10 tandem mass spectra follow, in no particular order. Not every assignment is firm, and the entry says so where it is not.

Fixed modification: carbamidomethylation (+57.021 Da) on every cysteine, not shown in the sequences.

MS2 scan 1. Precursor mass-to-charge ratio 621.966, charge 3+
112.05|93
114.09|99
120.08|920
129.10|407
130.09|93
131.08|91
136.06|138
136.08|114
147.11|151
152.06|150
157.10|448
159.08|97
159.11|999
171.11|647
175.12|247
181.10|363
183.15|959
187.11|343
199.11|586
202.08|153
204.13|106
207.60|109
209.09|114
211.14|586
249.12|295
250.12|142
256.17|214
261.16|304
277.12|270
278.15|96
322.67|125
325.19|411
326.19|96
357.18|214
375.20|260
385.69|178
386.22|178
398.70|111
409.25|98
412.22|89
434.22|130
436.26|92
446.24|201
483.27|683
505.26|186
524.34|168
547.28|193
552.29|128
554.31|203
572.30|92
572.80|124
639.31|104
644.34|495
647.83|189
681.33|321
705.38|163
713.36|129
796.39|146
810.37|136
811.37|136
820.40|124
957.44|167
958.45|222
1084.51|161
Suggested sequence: VGVPTPINSSTS[Phospho]PTANGGK, high; or VGVPTPINSS[Phospho]TSPTANGGK, very low
The site of the modification is ambiguous.
Modified residues: phosphorylation on S12
Matched intensity: 28%
Cleavages seen: 9 of 18
Protein: Protein phosphatase PP2A regulatory subunit B (rgb-1, V5IPN6)
Peak labels, taking the likeliest candidate: 147.11 is y1 | 204.13 is y2 | 261.16 is y3 | 131.08 is y3^2 | 375.20 is y4 | 446.24 is y5 | 547.28 is y6 | 644.34 is y7 | 322.67 is y7^2 | 157.10 is b2 | 256.17 is b3 | 130.09 is y1-17 | 187.11 is y2-17 | 713.36 is y8-98 | 357.18 is y8-98^2 | 436.26 is b5-18 | 129.10 is a2 | 325.19 is int PIN | 409.25 is int PTPI | 412.22 is int PINS

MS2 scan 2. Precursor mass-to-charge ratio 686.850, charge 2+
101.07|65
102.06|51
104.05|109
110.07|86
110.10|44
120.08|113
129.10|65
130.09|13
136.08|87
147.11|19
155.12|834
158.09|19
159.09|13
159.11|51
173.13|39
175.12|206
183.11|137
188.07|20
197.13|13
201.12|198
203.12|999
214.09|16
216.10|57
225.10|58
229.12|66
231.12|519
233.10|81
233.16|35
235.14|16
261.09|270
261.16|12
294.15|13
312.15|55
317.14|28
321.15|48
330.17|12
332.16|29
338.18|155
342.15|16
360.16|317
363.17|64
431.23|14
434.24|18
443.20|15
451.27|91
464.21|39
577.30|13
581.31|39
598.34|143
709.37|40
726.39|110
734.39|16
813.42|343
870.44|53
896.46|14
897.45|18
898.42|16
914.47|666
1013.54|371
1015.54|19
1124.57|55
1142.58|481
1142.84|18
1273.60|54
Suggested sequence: VMEVTSQFLYR, very high
Modified residues: none
Matched intensity: 81%
Cleavages seen: 9 of 10
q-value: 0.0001
Protein: Fatty acid synthase subunit beta (cel-2, V5IMJ4)
Peak labels: 175.12 is y1 | 338.18 is y2 | 451.27 is y3 | 598.34 is y4 | 726.39 is y5 | 813.42 is y6 | 914.47 is y7 | 1013.54 is y8 | 1142.58 is y9 | 231.12 is b2 | 360.16 is b3 | 158.09 is y1-17 | 321.15 is y2-17 | 434.24 is y3-17 | 581.31 is y4-17 | 709.37 is y5-17 | 896.46 is y7-18 | 897.45 is y7-17 | 1124.57 is y9-18 | 342.15 is b3-18 | 203.12 is a2 | 332.16 is a3 | 173.13 is int VT-28 | 183.11 is int VT-18 | 201.12 is int VT | 216.10 is int SQ | 229.12 is int EV | 233.10 is int ME-28 | 233.16 is int FL-28 | 261.09 is int ME | 261.16 is int FL | 312.15 is int EVT-18 | 317.14 is int TSQ | 330.17 is int EVT | 363.17 is int SQF | 464.21 is int TSQF | 101.07 is imm Q | 102.06 is imm E | 104.05 is imm M | 120.08 is imm F | 136.08 is imm Y

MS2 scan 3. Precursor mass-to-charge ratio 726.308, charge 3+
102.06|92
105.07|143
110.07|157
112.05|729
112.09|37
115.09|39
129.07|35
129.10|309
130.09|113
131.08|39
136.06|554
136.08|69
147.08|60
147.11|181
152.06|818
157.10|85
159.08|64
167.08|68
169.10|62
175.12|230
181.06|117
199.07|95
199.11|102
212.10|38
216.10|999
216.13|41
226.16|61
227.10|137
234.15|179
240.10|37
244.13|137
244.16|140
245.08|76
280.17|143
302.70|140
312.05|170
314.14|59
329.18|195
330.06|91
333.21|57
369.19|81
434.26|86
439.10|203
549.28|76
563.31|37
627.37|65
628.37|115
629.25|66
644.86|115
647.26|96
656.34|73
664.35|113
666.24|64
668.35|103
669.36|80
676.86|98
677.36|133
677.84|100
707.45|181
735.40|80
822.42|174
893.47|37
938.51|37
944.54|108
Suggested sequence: SQIPESSDGES[Phospho]SASATETVSK, low; or SQIPESSDGESS[Phospho]ASATETVSK, very low; or SQIPESS[Phospho]DGESSASATETVSK, very low; or SQIPES[Phospho]SDGESSASATETVSK, very low
The site of the modification is ambiguous.
Protein: Delta(24(24(1)))-sterol reductase (NCU01333, Q7S7W3)
Peak labels, taking the likeliest candidate: 147.11 is y1 | 234.15 is y2 | 333.21 is y3 | 434.26 is y4 | 563.31 is y5 | 664.35 is y6 | 735.40 is y7 | 822.42 is y8 | 893.47 is y9 | 216.10 is b2 | 329.18 is b3 | 129.10 is y1-18 | 130.09 is y1-17 | 216.13 is y2-18 | 199.07 is b2-17 | 314.14 is int PES | 102.06 is imm E

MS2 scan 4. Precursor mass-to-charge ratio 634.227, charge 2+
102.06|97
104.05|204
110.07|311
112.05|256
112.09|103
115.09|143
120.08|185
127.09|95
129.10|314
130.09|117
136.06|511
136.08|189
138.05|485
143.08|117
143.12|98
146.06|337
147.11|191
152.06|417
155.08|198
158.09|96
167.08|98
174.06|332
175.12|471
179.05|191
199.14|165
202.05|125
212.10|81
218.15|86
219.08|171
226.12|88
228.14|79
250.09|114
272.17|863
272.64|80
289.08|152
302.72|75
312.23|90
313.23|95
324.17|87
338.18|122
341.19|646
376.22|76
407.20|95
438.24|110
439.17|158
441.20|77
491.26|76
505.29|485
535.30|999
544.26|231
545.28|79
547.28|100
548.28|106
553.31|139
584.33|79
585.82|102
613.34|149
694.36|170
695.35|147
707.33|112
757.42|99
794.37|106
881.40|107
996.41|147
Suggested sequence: [Acetyl]-MDSSYHS[Phospho]YR, very high
Modified residues: acetylation on the N-terminus and phosphorylation on S7
Matched intensity: 26%
Cleavages seen: 4 of 8
Protein: Arsenite resistance protein Ars2 (NCU02800, Q7SEL2)
Peak labels: 175.12 is y1 | 338.18 is y2 | 174.06 is b1 | 289.08 is b2 | 158.09 is y1-17 | 407.20 is y3-98 | 544.26 is y4-98 | 272.64 is y4-98^2 | 707.33 is y5-98 | 794.37 is y6-98 | 881.40 is y7-98 | 441.20 is y7-98^2 | 996.41 is y8-98 | 146.06 is a1 | 104.05 is imm M | 110.07 is imm H | 112.09 is imm R-17 | 136.08 is imm Y

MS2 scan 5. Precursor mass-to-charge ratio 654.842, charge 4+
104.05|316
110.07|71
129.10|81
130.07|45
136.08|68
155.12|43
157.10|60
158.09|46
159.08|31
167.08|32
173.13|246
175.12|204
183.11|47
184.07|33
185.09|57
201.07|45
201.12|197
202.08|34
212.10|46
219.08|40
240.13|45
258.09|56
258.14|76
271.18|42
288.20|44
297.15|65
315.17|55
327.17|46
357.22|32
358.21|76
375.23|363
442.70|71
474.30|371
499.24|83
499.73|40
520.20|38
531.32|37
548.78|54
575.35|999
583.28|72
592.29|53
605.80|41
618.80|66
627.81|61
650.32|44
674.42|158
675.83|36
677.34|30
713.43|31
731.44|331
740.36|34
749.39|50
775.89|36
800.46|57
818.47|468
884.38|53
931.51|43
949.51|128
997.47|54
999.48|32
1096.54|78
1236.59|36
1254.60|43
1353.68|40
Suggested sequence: LSNPSYGDLNHLVSAVMSGVTVSLR, high
Modified residues: none
Matched intensity: 80%
Cleavages seen: 11 of 24
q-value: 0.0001
Protein: Tubulin beta chain (tub-2, P05220)
Peak labels: 175.12 is y1 | 288.20 is y2 | 375.23 is y3 | 474.30 is y4 | 575.35 is y5 | 674.42 is y6 | 731.44 is y7 | 818.47 is y8 | 949.51 is y9 | 201.12 is b2 | 315.17 is b3 | 158.09 is y1-17 | 271.18 is y2-17 | 358.21 is y3-17 | 713.43 is y7-18 | 800.46 is y8-18 | 931.51 is y9-18 | 183.11 is b2-18 | 297.15 is b3-18 | 740.36 is b14-18^2 | 775.89 is b15-18^2 | 173.13 is a2 | 129.10 is int GV-28 | 157.10 is int GV | 159.08 is int SA | 167.08 is int PS-18 | 184.07 is int SN-18 | 185.09 is int PS | 201.07 is int MS-18 | 202.08 is int SN | 212.10 is int NP | 219.08 is int MS | 240.13 is int VSA-18 | 258.14 is int VSA | 520.20 is int PSYGD | 104.05 is imm M | 110.07 is imm H | 136.08 is imm Y

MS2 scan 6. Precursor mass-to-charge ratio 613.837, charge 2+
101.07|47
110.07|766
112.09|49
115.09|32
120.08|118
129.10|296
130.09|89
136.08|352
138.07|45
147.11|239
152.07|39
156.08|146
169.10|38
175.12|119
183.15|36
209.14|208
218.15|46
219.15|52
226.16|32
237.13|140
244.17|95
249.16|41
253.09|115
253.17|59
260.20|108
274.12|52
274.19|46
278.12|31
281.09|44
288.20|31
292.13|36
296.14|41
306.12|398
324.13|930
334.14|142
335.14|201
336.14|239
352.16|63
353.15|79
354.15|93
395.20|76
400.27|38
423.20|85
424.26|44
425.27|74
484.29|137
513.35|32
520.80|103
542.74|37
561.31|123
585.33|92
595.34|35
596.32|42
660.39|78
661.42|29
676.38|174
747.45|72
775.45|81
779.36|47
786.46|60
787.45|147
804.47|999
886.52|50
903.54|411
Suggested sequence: ADHVGSFLRPK, very high
Modified residues: none
Matched intensity: 65%
Cleavages seen: 8 of 10
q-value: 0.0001
Protein: Methionine synthase (NCU10020, Q7S0I6)
Peak labels: 147.11 is y1 | 244.17 is y2 | 400.27 is y3 | 513.35 is y4 | 747.45 is y6 | 804.47 is y7 | 903.54 is y8 | 520.80 is y9^2 | 324.13 is b3 | 423.20 is b4 | 129.10 is y1-18 | 130.09 is y1-17 | 226.16 is y2-18 | 786.46 is y7-18 | 787.45 is y7-17 | 886.52 is y8-17 | 306.12 is b3-18 | 296.14 is a3 | 395.20 is a4 | 209.14 is int HV-28 | 237.13 is int HV | 253.09 is int DH | 274.12 is int GSF-18 | 292.13 is int GSF | 110.07 is imm H | 112.09 is imm R-17 | 120.08 is imm F

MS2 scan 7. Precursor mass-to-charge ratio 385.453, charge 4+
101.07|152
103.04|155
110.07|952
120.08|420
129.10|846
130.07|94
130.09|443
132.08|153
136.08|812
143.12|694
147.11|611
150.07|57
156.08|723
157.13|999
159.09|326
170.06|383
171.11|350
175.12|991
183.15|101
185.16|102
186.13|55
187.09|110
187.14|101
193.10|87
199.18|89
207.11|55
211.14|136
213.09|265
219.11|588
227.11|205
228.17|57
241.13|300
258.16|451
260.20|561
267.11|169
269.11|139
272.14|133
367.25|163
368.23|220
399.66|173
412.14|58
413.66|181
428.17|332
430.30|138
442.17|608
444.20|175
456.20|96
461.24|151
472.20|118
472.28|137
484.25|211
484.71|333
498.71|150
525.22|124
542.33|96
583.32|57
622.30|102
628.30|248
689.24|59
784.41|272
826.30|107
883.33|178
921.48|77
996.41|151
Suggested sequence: VAIGGGYHGCHGILK, very high
Modified residues: only the fixed ones
Matched intensity: 36%
Cleavages seen: 8 of 14
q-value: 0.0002
Protein: Cystathionine beta-lyase (NCU00522, Q7SCL5)
Peak labels: 147.11 is y1 | 260.20 is y2 | 187.14 is y3^2 | 430.30 is y4 | 784.41 is y7 | 921.48 is y8 | 461.24 is y8^2 | 628.30 is y12^2 | 171.11 is b2 | 129.10 is y1-18 | 130.09 is y1-17 | 143.12 is a2 | 412.14 is int GCHG | 110.07 is imm H | 136.08 is imm Y

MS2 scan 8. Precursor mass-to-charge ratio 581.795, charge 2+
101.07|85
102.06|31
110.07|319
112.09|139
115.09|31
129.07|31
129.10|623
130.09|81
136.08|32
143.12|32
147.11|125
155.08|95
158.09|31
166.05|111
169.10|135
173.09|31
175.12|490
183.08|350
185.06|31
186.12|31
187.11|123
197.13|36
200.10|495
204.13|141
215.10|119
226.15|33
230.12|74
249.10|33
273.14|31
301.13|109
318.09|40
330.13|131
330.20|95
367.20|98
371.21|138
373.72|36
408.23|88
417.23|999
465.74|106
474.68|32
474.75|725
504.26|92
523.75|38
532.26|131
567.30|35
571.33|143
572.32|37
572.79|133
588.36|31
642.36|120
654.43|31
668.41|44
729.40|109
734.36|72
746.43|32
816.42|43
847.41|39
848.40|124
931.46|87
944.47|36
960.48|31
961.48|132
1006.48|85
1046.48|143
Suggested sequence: VDDSSASIGRR, very high
Modified residues: none
Matched intensity: 51%
Cleavages seen: 7 of 10
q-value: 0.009
Protein: glycine--tRNA ligase (NCU00405, Q7RYQ5)
Peak labels: 175.12 is y1 | 588.36 is y5 | 330.20 is y6^2 | 746.43 is y7 | 373.72 is y7^2 | 417.23 is y8^2 | 474.75 is y9^2 | 532.26 is y10^2 | 215.10 is b2 | 330.13 is b3 | 158.09 is y1-17 | 371.21 is y3-17 | 571.33 is y5-17 | 642.36 is y6-17 | 729.40 is y7-17 | 408.23 is y8-18^2 | 931.46 is y9-17 | 465.74 is y9-18^2 | 1046.48 is y10-17 | 523.75 is y10-17^2 | 187.11 is a2 | 572.79 is prec-18^2 | 318.09 is int DDS | 112.09 is imm R-17

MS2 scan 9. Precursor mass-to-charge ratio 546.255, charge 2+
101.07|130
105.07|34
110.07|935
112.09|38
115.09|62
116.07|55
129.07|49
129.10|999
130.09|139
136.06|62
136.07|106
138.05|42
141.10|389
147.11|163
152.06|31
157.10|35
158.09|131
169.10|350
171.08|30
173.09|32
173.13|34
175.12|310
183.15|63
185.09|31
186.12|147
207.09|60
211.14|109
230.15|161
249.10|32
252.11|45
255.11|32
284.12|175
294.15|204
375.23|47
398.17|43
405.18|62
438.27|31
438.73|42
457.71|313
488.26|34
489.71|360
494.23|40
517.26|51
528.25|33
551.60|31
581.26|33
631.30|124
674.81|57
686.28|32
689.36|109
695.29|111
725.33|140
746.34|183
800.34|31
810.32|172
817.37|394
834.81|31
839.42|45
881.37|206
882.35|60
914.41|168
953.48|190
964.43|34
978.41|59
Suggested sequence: IPADNSAEM[Oxidation]K, very high
Modified residues: oxidation on M9
Matched intensity: 47%
Cleavages seen: 8 of 9
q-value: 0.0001
Protein: Succinate dehydrogenase [ubiquinone] iron-sulfur subunit, mitochondrial (tca-10, V5IQY5)
Peak labels: 147.11 is y1 | 294.15 is y2 | 494.23 is y4 | 581.26 is y5 | 695.29 is y6 | 810.32 is y7 | 881.37 is y8 | 978.41 is y9 | 489.71 is y9^2 | 211.14 is b2 | 129.10 is y1-18 | 130.09 is y1-17 | 230.15 is y2-64 | 405.18 is y3-18 | 517.26 is y5-64 | 631.30 is y6-64 | 817.37 is y8-64 | 457.71 is y9-64^2 | 183.15 is a2 | 284.12 is int PAD | 398.17 is int PADN

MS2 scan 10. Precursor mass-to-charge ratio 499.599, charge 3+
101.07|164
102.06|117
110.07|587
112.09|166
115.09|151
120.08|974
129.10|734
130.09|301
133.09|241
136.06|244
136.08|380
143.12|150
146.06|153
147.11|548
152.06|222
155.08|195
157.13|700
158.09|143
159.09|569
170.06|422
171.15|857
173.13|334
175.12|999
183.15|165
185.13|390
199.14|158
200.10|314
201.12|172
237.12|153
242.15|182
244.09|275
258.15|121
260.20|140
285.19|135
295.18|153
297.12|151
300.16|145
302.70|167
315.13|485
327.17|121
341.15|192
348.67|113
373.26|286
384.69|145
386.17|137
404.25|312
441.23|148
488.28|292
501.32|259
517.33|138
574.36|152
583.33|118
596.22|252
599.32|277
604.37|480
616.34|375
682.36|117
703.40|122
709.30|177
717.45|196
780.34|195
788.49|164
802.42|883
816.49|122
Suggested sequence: SRS[Phospho]QGLALSLGSLK, low; or S[Phospho]RSQGLALSLGSLK, low
The site of the modification is ambiguous.
Protein: Coatomer subunit beta (NCU04404, Q7RZ70)
Peak labels, taking the likeliest candidate: 147.11 is y1 | 260.20 is y2 | 404.25 is y4 | 517.33 is y5 | 604.37 is y6 | 717.45 is y7 | 788.49 is y8 | 596.22 is b5 | 709.30 is b6 | 780.34 is b7 | 129.10 is y1-18 | 130.09 is y1-17 | 441.23 is b4-98 | 682.36 is b7-98 | 101.07 is imm Q | 112.09 is imm R-17

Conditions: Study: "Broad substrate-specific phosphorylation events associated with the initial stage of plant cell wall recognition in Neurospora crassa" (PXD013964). The analysed material came from Neurospora crassa. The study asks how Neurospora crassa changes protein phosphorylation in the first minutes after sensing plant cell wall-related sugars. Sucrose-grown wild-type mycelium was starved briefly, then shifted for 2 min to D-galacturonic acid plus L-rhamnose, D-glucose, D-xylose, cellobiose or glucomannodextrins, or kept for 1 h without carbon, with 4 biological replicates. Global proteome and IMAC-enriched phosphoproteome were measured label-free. enzyme=trypsin. Instrument | Q Exactive.